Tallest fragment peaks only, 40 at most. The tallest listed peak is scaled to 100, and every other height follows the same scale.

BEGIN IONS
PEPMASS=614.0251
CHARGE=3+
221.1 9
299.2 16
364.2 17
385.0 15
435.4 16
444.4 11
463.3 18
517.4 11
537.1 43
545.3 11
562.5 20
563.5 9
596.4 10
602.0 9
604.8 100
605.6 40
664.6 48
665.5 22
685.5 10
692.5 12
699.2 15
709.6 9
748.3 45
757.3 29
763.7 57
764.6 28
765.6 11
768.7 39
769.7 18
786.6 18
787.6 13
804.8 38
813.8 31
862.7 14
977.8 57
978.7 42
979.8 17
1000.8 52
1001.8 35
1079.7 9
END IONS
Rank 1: TILPLFSQATPQVPLSK (0.90)
Modified residues: none | Error: +1.6 ppm | Intensity explained: 22% | Bond coverage: 6 of 16 | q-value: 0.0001 | Neutral mass: 1839.053 Da | Order not shown by the fragments: T1-I2, P4-F6, S7-A9, P11-V13, P14-K17
Fragment annotation: y(4) = 444.4 | y(7) = 768.7 | y(7)^2+ = 385.0 | y(8)^2+ = 435.4 | y(14)^2+ = 757.3 | y(15)^2+ = 813.8 | b(6) = 685.5 | b(10)^2+ = 537.1 | b(13)^2+ or y(13)-18^2+ = 699.2 | y(7) iso1 = 769.7

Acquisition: The sample was obtained from Selaginella moellendorffii. Experimental condition: run type: fraction series; material: green tissue; extract: native protein extract, size exclusion chromatography; fraction: SEC fraction 26. Enzyme: trypsin. Instrument | Orbitrap Fusion Lumos. The fragment scans are low resolution (about ±0.5 m/z).